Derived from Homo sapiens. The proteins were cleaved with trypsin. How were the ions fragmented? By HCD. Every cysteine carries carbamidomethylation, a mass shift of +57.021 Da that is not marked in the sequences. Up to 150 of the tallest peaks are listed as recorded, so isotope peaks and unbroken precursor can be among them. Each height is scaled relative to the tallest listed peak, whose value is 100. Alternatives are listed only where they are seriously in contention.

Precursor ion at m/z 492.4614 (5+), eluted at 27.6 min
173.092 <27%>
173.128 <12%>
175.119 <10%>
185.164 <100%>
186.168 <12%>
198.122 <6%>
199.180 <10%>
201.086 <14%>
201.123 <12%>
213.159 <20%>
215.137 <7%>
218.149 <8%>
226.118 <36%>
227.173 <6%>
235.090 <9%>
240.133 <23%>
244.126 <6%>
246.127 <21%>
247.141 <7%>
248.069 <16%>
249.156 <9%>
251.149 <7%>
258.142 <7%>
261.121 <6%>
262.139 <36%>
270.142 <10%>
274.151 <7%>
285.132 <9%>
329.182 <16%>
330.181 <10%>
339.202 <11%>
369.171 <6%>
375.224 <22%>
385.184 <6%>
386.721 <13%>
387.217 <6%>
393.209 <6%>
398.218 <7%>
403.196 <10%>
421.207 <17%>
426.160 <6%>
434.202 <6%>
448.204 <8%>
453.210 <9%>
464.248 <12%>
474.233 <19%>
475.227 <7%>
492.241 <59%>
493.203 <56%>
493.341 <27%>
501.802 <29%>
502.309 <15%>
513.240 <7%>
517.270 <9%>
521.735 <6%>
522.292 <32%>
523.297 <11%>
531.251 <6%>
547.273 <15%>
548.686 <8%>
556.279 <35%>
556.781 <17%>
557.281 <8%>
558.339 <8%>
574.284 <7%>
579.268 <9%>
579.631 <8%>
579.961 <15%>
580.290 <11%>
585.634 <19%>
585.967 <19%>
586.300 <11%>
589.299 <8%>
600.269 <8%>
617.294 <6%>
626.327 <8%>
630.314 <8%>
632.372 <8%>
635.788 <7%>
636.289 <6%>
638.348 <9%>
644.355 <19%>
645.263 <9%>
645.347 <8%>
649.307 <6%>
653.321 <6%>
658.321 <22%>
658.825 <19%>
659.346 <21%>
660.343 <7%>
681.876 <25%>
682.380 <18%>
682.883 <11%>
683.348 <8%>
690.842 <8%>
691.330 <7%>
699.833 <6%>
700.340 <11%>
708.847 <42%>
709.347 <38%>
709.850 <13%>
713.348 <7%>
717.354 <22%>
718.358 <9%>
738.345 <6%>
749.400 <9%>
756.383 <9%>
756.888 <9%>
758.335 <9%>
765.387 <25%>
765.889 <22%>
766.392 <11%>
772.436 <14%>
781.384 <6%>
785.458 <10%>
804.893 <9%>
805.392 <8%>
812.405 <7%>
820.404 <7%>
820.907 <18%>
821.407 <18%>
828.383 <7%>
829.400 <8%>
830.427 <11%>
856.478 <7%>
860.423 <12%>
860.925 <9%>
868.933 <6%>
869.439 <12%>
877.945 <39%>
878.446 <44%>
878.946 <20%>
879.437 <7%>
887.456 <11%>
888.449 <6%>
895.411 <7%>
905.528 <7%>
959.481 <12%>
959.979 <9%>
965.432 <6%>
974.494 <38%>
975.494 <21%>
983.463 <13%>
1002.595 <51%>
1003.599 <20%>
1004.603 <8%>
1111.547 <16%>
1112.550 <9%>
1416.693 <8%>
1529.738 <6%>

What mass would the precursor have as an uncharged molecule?
The m/z less the proton mass (1.00728), all multiplied by 5, is 2457.271 Da.

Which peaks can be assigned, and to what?
y2+ 262.14
y3+ 375.22
y4+ 522.29
y5+ 659.35
y5++ 330.18
y6+ 772.44
y6++ 386.72
y7+ 887.46
y8+ 974.49
y9+ 1111.55
y9++ 556.28
y11++ 658.32
y12+ 1416.69
y12++ 708.85
y13++ 765.39
y15++ 877.95
y15+++ 585.63
y16++ 959.48
b2+ 213.16
y2-H2O+ 244.13
y7-H2O+ 869.44
y9-H2O++ 547.27
y12-H2O++ 699.83
y12-NH3++ 700.34
y13-H2O++ 756.38
y14-H2O++ 820.40
y14-NH3++ 820.91
y15-H2O++ 868.93
a2+ 185.16
internal AE-CO 173.09
internal PQ-CO 198.12
internal AE 201.09
internal LT 215.14
internal PQ 226.12
internal LH 251.15
internal YP 261.12
internal FH 285.13
internal AEK 329.18
internal PQL 339.20
internal LHF 398.22
internal EKY-H2O 403.20
internal EKY 421.21
internal HSDL 453.21
internal AEKY 492.24
a2+ isotope 186.17
y4+ isotope 523.30
y9++ isotope 556.78
y9++ 2nd isotope 557.28
y15+++ isotope 585.97
y15+++ 2nd isotope 586.30
y11++ isotope 658.83
y12++ isotope 709.35
y12++ 2nd isotope 709.85
y13-H2O++ isotope 756.89
y13++ isotope 765.89
y13++ 2nd isotope 766.39
y14-NH3++ isotope 821.41
y15++ isotope 878.45
y15++ 2nd isotope 878.95
y16++ isotope 959.98
y8+ isotope 975.49
y9+ isotope 1112.55

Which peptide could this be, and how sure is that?
1. VIAEKYPQLTGFHSDLHFLDK	99%

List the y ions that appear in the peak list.
y2, y3, y4, y5, y6, y7, y8, y9, y11, y12, y13, y15 and y16.

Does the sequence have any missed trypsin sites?
After K5; 1 in total.